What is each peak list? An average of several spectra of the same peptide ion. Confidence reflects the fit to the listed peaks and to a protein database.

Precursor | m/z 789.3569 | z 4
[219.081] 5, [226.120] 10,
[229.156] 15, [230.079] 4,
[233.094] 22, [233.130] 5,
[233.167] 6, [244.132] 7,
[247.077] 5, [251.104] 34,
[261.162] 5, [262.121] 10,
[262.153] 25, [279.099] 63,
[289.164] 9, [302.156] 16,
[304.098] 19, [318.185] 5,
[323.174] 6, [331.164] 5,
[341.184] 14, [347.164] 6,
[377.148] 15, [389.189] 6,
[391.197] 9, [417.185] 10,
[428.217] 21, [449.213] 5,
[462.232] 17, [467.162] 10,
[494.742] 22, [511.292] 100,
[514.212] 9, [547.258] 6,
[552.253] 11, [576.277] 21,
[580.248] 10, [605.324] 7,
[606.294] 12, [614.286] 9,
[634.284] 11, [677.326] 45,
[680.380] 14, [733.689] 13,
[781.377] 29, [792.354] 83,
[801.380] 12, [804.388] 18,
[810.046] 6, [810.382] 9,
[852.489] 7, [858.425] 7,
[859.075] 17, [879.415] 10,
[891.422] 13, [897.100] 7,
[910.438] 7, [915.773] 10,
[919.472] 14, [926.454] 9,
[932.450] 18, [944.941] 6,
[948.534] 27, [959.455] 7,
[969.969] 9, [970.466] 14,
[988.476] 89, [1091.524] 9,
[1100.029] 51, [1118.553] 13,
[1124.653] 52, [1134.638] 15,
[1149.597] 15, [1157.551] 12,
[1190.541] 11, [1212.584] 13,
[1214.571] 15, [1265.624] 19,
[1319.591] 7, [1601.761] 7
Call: YDMGLFNDPYSHLGPKESDPVDTNAESR 0.99
PTMs: none; Elemental formula: C136H200N36O49S; Cleavages seen: 21 of 27; From protein: Periplasmic beta-glucosidase (bglX, P33363); Location: 354-381; Organism: Escherichia coli; Residues whose order the peaks leave open: Y1-D2, P9-Y10, H12-L13, G14-K16, S27-R28
Assigned peaks:
  988.476 y9
  792.354 y7
  279.099 b2
  1100.029 y20 2+
  677.326 y6
  251.104 a2
  262.153 y2
  494.742 y9 2+
  576.277 y5
  304.098 DMG internal
  462.232 y4
  859.075 y23 3+
  302.156 MGL internal
  1214.571 y22 2+
  377.148 FND internal
  970.466 y9-H2O
  733.689 y20 3+
  891.422 y8
  1157.551 y21 2+
  801.380 y15 2+
  552.253 y10 2+
  1190.541 y11
  262.121 FN internal
  417.185 DMGL internal
  915.773 y25 3+
  467.162 b4
  580.248 b5
  969.969 y18 2+
  810.382 y22 3+ 13C
  391.197 y3
  926.454 y17 2+
  1091.524 y20-NH3 2+
  959.455 y26 3+
  1319.591 y12
  1601.761 y15
  233.167 LF-CO internal
  810.046 y22 3+
  219.081 DM-CO internal
  247.077 DM internal
  318.185 GLF internal
  261.162 LF internal
  230.079 ND internal

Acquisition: Derived from Escherichia coli. How were the ions fragmented? By HCD.